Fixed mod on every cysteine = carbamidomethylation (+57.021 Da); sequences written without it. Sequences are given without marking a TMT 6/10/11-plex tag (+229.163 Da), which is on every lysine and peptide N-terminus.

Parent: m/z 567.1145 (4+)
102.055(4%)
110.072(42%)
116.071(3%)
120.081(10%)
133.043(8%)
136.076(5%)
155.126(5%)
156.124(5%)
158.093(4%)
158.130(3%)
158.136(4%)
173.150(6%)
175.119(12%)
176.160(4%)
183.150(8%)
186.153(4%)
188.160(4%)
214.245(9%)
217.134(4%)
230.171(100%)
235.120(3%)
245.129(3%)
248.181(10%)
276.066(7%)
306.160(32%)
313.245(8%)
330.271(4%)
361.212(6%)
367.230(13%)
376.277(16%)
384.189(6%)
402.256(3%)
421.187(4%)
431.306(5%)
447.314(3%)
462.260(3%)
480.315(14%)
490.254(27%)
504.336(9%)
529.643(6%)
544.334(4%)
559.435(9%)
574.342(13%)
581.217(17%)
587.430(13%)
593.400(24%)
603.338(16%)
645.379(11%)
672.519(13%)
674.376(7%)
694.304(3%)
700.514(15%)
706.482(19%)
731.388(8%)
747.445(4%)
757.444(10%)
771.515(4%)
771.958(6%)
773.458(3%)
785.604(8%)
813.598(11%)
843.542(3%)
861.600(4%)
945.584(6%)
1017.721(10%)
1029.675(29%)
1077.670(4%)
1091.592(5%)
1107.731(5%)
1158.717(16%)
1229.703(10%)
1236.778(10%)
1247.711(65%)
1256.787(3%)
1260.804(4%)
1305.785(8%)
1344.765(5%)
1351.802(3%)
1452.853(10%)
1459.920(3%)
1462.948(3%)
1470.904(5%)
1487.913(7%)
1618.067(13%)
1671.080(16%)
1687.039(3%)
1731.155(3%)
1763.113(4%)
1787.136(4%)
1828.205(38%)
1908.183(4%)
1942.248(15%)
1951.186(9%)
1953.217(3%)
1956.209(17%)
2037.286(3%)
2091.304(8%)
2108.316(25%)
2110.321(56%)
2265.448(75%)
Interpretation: KLITDEFVKQK [confident]
Modified residues: only the fixed ones
Share of listed intensity explained: 32%
Bonds covered: 10 of 10
Measured neutral mass: 2264.429 Da
Fragment assignments: whole tag (230.17) | p (2265.45) | b5 (1029.68) | y1 (376.28) | b6 (1158.72) | b2 (700.51) | b1 (587.43) | a2 (672.52) | b3 (813.60) | y6 (1236.78) | imm(F) (120.08) | y8 (1452.85) | y2 (504.34) | a1 (559.44) | b7 (1305.79) | a3 (785.60) | b10++ (945.58) | y5 (1107.73) | imm(E) (102.06) | y3 (861.60) | y7 (1351.80)

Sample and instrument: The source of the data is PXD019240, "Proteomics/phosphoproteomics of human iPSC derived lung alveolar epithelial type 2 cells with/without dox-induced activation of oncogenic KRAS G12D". This one is from Homo sapiens. Conditions of this sample: strain: iPSC line with NKX2-1 GFP and SFTPC tdTomato reporters; material: iPSC-derived alveolar epithelial type 2 cells; genotype: doxycycline-inducible KRAS G12D in AAVS1; extract: whole proteome; tmt mix: doxycycline vs vehicle. The digest was prepared with trypsin. The data come from Q Exactive HF-X. Fragments with a clear isotope pattern were recalculated as singly charged ions.